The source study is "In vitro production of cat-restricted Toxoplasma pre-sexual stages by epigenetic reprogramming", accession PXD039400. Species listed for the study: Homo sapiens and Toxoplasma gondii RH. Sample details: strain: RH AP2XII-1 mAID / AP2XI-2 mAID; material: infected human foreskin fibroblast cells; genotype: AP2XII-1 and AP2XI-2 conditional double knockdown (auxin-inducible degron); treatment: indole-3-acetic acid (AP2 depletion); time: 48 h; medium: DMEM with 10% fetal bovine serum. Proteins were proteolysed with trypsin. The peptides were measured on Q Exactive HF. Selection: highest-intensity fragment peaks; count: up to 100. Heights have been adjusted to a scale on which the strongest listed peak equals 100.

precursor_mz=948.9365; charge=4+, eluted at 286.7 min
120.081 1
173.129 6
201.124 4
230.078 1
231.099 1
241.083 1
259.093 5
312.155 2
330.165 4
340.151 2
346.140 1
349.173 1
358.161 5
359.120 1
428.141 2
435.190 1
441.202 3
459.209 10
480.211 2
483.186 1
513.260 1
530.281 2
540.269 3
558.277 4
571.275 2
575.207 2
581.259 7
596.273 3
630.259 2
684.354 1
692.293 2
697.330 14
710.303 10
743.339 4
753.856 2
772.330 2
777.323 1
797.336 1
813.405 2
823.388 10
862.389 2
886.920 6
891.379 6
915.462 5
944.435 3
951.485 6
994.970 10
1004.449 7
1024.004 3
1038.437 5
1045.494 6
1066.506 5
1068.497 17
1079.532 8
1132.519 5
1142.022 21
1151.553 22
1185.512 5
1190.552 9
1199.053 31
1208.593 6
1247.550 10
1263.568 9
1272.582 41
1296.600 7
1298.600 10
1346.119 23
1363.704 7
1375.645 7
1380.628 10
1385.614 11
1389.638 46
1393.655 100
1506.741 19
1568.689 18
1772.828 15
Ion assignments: [(349.173, "y3"), (480.211, "y4"), (581.259, "y5"), (710.303, "y6"), (823.388, "y7"), (951.485, "y8"), (1296.600, "y11"), (1393.655, "y12"), (697.330, "y12 2+"), (1506.741, "y13"), (1772.828, "y15"), (886.920, "y15 2+"), (944.435, "y16 2+"), (994.970, "y17 2+"), (1068.497, "y18 2+"), (1142.022, "y19 2+"), (1199.053, "y20 2+"), (1272.582, "y21 2+"), (1346.119, "y22 2+"), (1389.638, "y23 2+"), (1568.689, "y26 2+"), (201.124, "b2"), (330.165, "b3"), (459.209, "b4"), (558.277, "b5"), (692.293, "y6-H2O"), (1375.645, "y12-H2O"), (1190.552, "y20-NH3 2+"), (1263.568, "y21-H2O 2+"), (1380.628, "y23-H2O 2+"), (312.155, "b3-H2O"), (441.202, "b4-H2O"), (540.269, "b5-H2O"), (173.129, "a2"), (530.281, "a5"), (230.078, "internal DN"), (231.099, "internal ET"), (241.083, "internal EE-H2O"), (259.093, "internal EE"), (340.151, "internal VEE-H2O"), (358.161, "internal VEE"), (359.120, "internal DNE"), (483.186, "internal TDHE"), (571.275, "internal PSEEK"), (684.354, "internal PSEEKI"), (120.081, "immonium F")]
Proposed sequence: TVEEVVDNESFFNFFTDHEIPSEEKIETMSDK
Confidence: 0.99
Intensity explained: 77%; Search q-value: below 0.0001; Observed mass: 3791.717 Da